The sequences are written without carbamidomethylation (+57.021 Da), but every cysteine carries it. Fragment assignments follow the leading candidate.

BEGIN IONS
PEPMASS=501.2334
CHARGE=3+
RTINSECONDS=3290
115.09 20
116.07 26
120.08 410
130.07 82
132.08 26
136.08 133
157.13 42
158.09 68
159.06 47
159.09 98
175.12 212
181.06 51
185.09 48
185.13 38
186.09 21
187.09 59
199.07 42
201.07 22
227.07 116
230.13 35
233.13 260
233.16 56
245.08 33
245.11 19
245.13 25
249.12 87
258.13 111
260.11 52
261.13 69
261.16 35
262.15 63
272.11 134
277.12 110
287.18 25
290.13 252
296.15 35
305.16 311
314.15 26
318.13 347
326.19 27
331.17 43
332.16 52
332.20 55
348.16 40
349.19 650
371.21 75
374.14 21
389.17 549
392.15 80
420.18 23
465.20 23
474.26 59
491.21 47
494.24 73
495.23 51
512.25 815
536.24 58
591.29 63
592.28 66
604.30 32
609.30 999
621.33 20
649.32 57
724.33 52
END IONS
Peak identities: y1 at 175.12 | y2 at 262.15 | y3 at 349.19 | y4 at 512.25 | y5 at 609.30 | y5^2+ at 305.16 | y6 at 724.33 | b2 at 318.13 | b3 at 389.17 | b5 at 649.32 | y1-17 at 158.09 | y2-17 at 245.13 | y3-18 at 331.17 | y3-17 at 332.16 | y4-18 at 494.24 | y5-18 at 591.29 | y5-17 at 592.28 | y5-18^2+ at 296.15 | a2 at 290.13 | precursor-18^3+ at 495.23 | internal AL-28 at 157.13 | internal AL at 185.13 | internal ED-18 at 227.07 | internal WA-28 at 230.13 | internal PY-28 at 233.13 | internal LF-28 at 233.16 | internal ED at 245.08 | internal FE-28 at 249.12 | internal WA at 258.13 | internal PY at 261.13 | internal LF at 261.16 | internal FE at 277.12 | internal ALF at 332.20 | internal PYS at 348.16 | internal WAL at 371.21 | internal FED-18 at 374.14 | internal FED at 392.15 | F immonium at 120.08 | Y immonium at 136.08 | W immonium at 159.09
Best hit: MWALFEDPYSSR
Certainty: very strong, 99%
Next best: n/a
PTMs: none | Chemical formula: C69H96N16O20S | Error: +5.1 ppm | Intensity explained: 87%

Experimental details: Sample from Homo sapiens. Proteins were cut into peptides with trypsin. Ions fragmented via HCD.